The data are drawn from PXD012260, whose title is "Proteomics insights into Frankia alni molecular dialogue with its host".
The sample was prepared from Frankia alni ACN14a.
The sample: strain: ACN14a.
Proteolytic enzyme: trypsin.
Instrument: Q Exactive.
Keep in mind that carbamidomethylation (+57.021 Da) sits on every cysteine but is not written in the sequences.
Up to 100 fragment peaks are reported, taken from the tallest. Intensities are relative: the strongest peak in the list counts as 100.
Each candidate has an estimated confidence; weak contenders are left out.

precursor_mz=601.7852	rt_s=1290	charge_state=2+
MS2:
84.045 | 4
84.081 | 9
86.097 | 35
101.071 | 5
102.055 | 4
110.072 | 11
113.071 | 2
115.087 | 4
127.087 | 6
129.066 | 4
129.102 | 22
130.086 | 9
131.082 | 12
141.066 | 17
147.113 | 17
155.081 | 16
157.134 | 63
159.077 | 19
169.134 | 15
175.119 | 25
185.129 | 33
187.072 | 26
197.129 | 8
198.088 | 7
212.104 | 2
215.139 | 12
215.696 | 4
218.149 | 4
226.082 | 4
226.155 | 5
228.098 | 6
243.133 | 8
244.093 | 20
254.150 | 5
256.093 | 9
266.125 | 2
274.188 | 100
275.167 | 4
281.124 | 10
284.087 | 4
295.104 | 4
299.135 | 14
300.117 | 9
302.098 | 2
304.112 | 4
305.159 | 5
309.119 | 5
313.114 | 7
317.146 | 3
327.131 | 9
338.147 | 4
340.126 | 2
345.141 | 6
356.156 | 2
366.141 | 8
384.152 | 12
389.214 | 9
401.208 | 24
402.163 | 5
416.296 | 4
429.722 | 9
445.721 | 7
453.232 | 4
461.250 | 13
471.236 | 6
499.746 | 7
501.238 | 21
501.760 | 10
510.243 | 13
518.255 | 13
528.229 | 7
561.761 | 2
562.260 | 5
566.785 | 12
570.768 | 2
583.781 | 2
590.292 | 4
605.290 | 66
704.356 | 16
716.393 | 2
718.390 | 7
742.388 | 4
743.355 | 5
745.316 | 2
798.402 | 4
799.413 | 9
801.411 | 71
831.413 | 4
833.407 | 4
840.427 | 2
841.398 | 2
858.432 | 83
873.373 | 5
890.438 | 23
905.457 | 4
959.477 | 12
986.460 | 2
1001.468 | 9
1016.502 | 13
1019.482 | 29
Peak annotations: 84.045 [imm. E-H2O]; 102.055 [imm. E]; 127.087 [internal GP-CO]; 155.081 [internal GP]; 159.077 [a_2]; 169.134 [internal PV-CO]; 175.119 [y_1]; 187.072 [b_2]; 197.129 [internal PV]; 226.082 [b_3-H2O]; 244.093 [b_3]; 254.150 [internal GPV]; 274.188 [y_2]; 317.146 [a_4]; 327.131 [b_4-H2O]; 345.141 [b_4]; 384.152 [b_5-H2O]; 389.214 [y_3]; 401.208 [y_7++]; 402.163 [b_5]; 429.722 [y_8++]; 471.236 [y_9-H2O++]; 499.746 [y_10-H2O++]; 518.255 [y_4]; 528.229 [internal PVSED]; 605.290 [y_5]; 704.356 [y_6]; 801.411 [y_7]; 840.427 [y_8-H2O]; 841.398 [y_8-NH3]; 858.432 [y_8]; 959.477 [y_9]; 1016.502 [y_10]
Peptide: ADGTGPVSEDVR, 99%
PTMs: none
Formula: C48H79N15O21
Monoisotopic mass: 1201.5575 Da
Precursor mass error: -1.4 ppm
Cleavages seen: 10 of 11
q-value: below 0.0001
Source protein: Mycothiol acetyltransferase (mshD, Q0RS64)
Protein positions: 38-49
Species: Frankia alni
Measured neutral mass: 1201.556 Da
Order not fixed by the main ion series: A1-D2
Probable co-eluting peptide: ALEGDKEWGAK [z=2] - 147.113 [y_1]; 185.129 [b_2]; 218.149 [y_2]; 461.250 [y_4]; 590.292 [y_5]; 718.390 [y_6]; 743.355 [b_7]; 890.438 [y_8]; 986.460 [b_9]; 1019.482 [y_9]